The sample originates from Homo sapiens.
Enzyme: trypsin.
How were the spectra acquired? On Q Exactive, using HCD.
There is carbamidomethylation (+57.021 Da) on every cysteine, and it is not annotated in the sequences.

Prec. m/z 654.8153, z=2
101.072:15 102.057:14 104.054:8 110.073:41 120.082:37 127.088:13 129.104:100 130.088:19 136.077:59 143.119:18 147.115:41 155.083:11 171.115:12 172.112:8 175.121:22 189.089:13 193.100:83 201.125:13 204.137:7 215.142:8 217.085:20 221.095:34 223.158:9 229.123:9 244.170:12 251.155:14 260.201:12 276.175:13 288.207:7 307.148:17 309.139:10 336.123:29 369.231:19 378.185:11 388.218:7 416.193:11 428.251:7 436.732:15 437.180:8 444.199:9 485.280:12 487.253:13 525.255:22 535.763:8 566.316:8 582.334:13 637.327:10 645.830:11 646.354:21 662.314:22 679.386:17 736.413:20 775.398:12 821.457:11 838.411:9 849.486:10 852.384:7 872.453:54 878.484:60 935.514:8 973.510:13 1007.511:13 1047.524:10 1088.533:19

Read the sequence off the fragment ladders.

For precursor m/z 654.8153 and charge 2+: neutral mass 1307.616 Da.

y series, read from the C-terminus, beginning at water plus a proton (19.018):
y1 147.115: +128.097 = K
y2 307.148: +160.033 = C(+57.02)
y3 378.185: +71.037 = A
y4 525.255: +147.070 = F
y5 662.314: +137.059 = H
y6 775.398: +113.084 = L/I
y7 872.453: +97.055 = P
y8 973.510: +101.057 = T
y9 1088.533: +115.023 = D
Step from the last y ion to MH+: 220.09 = possibly G + Y (order not shown)

b series (read from the N-terminus; start 1.007, a proton):
b2 221.095: +220.088 = possibly G + Y (order not shown)
b3 336.123: +115.028 = D

Together the steps give <gap 220.088>DTPLHFACK, with each open stretch written as its mass. Read L as L or I.

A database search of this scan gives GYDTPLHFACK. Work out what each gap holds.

- GY: calculated 220.085, observed 220.088
Total: 1307.597 Da calculated, 1307.616 Da from the precursor.

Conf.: secure, 99%
Peak identities: y(1)-H2O 129.10, a(2) 193.10, immonium Y 136.08, y(7) 872.45, immonium H 110.07, y(1) 147.12, immonium F 120.08, b(2) 221.10, b(3) 336.12, y(4) 525.26, y(5) 662.31, internal DT 217.09, y(1)-NH3 130.09, y(9) 1088.53, y(2) 307.15, y(7) 2+ 436.73, internal LH 251.16, internal DT-CO 189.09, y(8) 2+ 487.25, y(8) 973.51, y(6) 775.40, y(3) 378.19, internal LH-CO 223.16, internal PLHFA 566.32, y(9)-H2O 2+ 535.76